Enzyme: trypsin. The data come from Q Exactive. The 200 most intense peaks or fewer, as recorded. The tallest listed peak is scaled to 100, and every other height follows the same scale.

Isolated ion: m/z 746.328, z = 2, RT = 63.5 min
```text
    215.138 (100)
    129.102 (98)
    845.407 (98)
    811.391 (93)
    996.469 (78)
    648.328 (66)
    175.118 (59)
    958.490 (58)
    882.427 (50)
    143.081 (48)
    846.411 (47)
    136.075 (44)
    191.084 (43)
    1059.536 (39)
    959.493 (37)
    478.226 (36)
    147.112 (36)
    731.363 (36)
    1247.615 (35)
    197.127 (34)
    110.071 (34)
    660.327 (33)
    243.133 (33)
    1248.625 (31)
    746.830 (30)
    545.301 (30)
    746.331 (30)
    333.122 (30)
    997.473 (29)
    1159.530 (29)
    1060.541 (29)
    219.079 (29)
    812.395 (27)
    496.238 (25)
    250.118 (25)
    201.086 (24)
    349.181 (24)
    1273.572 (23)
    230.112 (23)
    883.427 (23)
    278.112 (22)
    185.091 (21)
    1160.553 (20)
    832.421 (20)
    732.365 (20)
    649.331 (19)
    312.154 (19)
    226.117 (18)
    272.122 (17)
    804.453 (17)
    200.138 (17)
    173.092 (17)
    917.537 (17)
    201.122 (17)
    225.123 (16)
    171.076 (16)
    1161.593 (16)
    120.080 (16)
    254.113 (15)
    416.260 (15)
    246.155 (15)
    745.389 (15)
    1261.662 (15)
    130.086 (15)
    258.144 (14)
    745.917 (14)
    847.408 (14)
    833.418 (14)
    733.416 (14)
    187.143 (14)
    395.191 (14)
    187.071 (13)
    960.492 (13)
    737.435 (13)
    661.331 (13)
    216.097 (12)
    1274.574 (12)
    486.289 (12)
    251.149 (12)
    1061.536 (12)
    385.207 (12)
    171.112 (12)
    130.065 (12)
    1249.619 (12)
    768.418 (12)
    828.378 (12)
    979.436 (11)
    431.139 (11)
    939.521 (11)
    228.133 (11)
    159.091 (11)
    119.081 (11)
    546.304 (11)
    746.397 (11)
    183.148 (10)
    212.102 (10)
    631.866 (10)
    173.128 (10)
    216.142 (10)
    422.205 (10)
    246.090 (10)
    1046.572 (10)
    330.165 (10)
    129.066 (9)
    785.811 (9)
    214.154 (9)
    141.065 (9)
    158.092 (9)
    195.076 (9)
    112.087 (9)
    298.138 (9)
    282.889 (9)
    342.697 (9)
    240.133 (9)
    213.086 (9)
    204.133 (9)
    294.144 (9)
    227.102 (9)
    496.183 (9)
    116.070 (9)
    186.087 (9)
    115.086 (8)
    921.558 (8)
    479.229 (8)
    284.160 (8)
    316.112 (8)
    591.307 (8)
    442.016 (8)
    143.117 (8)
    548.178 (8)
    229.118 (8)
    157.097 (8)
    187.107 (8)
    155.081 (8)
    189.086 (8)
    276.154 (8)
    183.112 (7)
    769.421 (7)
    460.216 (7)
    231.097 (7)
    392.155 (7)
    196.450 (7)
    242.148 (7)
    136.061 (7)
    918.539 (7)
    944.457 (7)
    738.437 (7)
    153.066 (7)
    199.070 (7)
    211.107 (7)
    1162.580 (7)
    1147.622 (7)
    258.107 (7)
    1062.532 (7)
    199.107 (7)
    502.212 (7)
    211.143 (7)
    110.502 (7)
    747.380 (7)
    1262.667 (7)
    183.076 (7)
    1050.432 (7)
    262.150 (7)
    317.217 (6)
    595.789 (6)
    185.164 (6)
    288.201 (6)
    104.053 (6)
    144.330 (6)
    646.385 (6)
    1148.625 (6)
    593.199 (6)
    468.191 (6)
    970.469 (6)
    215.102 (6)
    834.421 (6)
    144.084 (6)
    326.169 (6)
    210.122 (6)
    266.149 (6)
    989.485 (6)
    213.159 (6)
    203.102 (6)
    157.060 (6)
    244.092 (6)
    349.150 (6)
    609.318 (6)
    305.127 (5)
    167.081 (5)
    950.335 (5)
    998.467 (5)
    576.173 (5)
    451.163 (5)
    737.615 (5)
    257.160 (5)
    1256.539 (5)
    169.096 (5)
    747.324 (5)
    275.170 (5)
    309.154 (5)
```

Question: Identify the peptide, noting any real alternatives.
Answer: {"SMNYNAYGLESSR": 0.99}

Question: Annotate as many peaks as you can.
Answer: 175.12: y1; 262.15: y2; 349.18: y3; 478.23: y4; 591.31: y5; 648.33: y6; 811.39: y7; 882.43: y8; 996.47: y9; 1159.53: y10; 1273.57: y11; 219.08: b2; 333.12: b3; 496.18: b4; 158.09: y1-NH3; 460.22: y4-H2O; 979.44: y9-NH3; 1256.54: y11-NH3; 593.20: b5-NH3; 191.08: a2; 305.13: a3; 468.19: a4; 746.33: parent++; 312.15: internal LES-H2O; 330.17: internal LES; 349.15: internal YNA; 392.16: internal NYN; 104.05: imm. M; 112.09: imm. R-NH3; 136.08: imm. Y; 479.23: y4 13C; 649.33: y6 13C; 746.83: parent++ 13C; 812.40: y7 13C; 883.43: y8 13C; 997.47: y9 13C; 1274.57: y11 13C

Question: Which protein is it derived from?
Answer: Keratin, type II cytoskeletal 8-like (LOC115583920, A0A671XHD7), residues 484 to 496.